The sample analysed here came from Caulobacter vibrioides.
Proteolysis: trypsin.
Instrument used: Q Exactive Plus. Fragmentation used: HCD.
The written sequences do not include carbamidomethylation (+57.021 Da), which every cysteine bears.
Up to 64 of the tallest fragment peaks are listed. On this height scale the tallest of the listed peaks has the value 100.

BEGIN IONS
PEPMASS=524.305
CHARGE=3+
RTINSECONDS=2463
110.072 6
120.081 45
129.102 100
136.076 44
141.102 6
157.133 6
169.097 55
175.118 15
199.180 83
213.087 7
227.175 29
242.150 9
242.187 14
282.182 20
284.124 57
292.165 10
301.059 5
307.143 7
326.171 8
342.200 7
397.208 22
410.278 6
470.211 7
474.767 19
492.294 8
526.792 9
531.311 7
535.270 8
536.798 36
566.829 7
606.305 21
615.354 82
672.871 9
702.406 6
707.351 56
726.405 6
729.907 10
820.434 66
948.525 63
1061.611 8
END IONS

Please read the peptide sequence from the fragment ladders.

The neutral mass is 1569.893 Da for the 3+ precursor at m/z 524.305.

y series | from C-terminus | start H2O + H+ (19.018):
y1 175.118: +156.100 = R
y(n) 535.270: +360.152 = a gap (residues unknown)
y(n) 606.305: +71.035 = A
y(n) 707.351: +101.046 = T
y(n) 820.434: +113.083 = L/I
y(n) 948.525: +128.091 = K
y(n) 1061.611: +113.086 = L/I
Remaining mass between the last y ion and MH+: 509.29 = a gap (residues unknown)

b series, N-terminal residue first, counted from a proton (1.007):
b2 227.175: +226.168 = a mass that would fit L/I + L/I
b3 342.200: +115.025 = D

From b 342.200, y 1061.611 and the neutral mass: 168.10 = perhaps A + P (order unknown)

These singly charged ions give only part of the sequence: (226.168 Da)D(168.10 Da)LKLTA(360.152 Da)R. Mass does not tell L from I, so L stands for either.

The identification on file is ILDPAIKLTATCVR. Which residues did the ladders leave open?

IL accounts for the 226.168 gap (calc. 226.168).
PA accounts for the 168.10 gap (calc. 168.090).
TC[+57.0215]V accounts for the 360.152 gap (calc. 360.147).
Calculated mass 1569.891 Da; observed 1569.893 Da.

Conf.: almost certain, 99%
Peak identities: {"int. PA-CO": 141.10, "int. PA": 169.10, "y1": 175.12, "a2": 199.18, "int. DP": 213.09, "b2": 227.18, "int. IK": 242.19, "int. PAI": 282.18, "int. DPA": 284.12, "int. LDP": 326.17, "b3": 342.20, "int. LDPA": 397.21, "int. PAIK": 410.28, "y8^2": 474.77, "y9^2": 531.31, "y4": 535.27, "y10^2": 566.83, "y5": 606.31, "y11^2": 615.35, "y12^2": 672.87, "y6": 707.35, "y7": 820.43, "y8": 948.53, "y9": 1061.61}